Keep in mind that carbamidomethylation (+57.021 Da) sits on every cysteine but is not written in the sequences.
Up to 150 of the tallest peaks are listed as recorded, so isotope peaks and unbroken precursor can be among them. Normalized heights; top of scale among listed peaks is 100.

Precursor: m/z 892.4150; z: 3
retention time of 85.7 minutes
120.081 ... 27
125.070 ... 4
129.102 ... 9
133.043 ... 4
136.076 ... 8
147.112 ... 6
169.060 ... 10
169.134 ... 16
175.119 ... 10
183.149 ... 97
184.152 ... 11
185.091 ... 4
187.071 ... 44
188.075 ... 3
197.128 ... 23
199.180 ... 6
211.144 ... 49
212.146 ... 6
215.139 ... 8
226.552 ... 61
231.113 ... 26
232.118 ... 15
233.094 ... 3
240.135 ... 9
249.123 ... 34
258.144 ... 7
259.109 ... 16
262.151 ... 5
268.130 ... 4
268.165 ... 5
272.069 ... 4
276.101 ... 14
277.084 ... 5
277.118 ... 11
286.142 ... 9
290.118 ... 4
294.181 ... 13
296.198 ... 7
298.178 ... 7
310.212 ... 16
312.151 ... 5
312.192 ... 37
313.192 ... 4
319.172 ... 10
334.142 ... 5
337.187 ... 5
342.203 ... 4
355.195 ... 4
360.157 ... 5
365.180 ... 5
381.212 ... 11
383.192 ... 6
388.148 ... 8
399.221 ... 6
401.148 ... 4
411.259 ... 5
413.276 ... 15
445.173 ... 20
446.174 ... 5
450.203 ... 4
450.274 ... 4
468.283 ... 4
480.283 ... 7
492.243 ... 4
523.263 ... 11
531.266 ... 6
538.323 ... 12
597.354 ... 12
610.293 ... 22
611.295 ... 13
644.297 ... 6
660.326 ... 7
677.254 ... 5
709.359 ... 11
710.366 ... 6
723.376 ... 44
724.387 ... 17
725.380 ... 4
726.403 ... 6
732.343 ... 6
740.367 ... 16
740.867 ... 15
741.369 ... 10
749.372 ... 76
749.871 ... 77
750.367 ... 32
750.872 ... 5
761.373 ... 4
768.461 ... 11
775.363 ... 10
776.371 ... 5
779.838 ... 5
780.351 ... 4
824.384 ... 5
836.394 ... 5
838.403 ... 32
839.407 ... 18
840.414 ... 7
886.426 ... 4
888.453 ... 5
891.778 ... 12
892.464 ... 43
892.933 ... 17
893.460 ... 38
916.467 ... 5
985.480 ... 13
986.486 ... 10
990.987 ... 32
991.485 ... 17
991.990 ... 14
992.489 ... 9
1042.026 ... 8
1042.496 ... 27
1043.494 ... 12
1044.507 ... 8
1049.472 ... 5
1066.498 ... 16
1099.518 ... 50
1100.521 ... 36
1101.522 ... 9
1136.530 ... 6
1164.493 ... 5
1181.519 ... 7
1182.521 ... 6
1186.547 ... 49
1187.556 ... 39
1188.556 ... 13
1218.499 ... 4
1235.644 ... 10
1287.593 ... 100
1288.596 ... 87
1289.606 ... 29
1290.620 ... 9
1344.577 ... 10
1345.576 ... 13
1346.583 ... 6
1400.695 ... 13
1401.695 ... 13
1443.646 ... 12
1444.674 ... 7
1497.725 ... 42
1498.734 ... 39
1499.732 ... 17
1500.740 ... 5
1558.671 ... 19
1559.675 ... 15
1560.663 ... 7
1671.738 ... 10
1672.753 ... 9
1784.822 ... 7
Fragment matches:
147.112: y1 +K
709.359: y5
824.384: y6 +D
1066.498: y8 +QN
1181.519: y9 +D
1344.577: y10 +Y
1443.646: y11 +V
1558.671: y12 +D
779.838: y12++
1671.738: y13 +I
836.394: y13++
1784.822: y14 +L
990.987: y16++ +PV
277.118: b2 +EF
129.102: y1-H2O
258.144: y2-H2O
1049.472: y8-NH3
1164.493: y9-NH3
259.109: b2-H2O
388.148: b3-H2O
445.173: b4-H2O
677.254: b6-H2O
249.123: a2
120.081: imm F
136.076: imm Y
446.174: b4-H2O isotope
710.366: y5 isotope
991.485: y16++ isotope
991.990: y16++ 2nd isotope
992.489: y16++ 3rd isotope
1182.521: y9 isotope
1345.576: y10 isotope
1346.583: y10 2nd isotope
1559.675: y12 isotope
1672.753: y13 isotope
First choice: EFEGMTPVLIDVYDQNDNRYEK
Assignment confidence: 0.99
Mods: none; Matched intensity: 17%; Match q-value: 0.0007; Protein's organism: Fervidobacterium pennivorans

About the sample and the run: Sample species: Fervidobacterium pennivorans DSM 9078. The study asks which enzymes the thermophilic anaerobe Fervidobacterium pennivorans DSM 9078 uses to degrade chicken feather keratin. Cells were grown with feather or glucose as the sole carbon source, and both the cellular proteome and the exoproteome were analysed by label-free shotgun proteomics. Recorded for this sample: strain: DSM 9078; genome: CP003260. Protease for the digest: trypsin. Acquisition was done on Orbitrap Exploris 480.